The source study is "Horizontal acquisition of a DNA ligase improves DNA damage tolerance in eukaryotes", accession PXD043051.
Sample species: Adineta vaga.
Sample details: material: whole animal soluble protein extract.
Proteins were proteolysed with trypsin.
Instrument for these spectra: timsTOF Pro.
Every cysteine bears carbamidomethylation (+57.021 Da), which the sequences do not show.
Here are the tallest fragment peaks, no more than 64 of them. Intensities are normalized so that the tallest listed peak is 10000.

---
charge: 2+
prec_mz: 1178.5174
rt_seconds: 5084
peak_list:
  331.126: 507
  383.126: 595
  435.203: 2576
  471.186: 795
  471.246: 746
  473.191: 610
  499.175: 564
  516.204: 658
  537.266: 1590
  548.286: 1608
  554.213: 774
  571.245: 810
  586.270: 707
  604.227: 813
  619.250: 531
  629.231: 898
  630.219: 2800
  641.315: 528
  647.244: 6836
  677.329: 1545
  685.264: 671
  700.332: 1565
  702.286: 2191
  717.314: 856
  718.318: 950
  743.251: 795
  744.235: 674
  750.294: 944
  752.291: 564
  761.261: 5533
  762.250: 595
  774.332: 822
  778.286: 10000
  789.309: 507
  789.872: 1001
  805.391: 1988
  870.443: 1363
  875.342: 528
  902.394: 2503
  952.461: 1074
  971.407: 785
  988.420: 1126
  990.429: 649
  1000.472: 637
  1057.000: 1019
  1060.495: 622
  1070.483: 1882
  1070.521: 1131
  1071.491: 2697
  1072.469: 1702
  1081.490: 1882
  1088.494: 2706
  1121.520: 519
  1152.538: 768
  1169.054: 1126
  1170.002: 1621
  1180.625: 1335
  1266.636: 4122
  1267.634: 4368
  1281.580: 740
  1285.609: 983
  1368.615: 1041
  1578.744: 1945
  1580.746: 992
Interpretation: GADASASM(ox)APISEAEFQEIMER, probability 90%
Molecular formula: C97H154N26O38S2
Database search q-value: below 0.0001
Observed mass: 2355.020 Da
Order not fixed by the main ion series: G1-D3, A4-A6, S7-A9, M20-R22
Ions assigned:
ion	m/z
y3	435.203
b6	473.191
y4	548.286
y5	677.329
y13^2+	789.872
y6	805.391
b10	875.342
y7	952.461
y19^2+	1057.000
y8	1081.490
y9	1152.538
precursor-NH3^2+	1170.002
y10	1281.580
y11	1368.615
y13	1578.744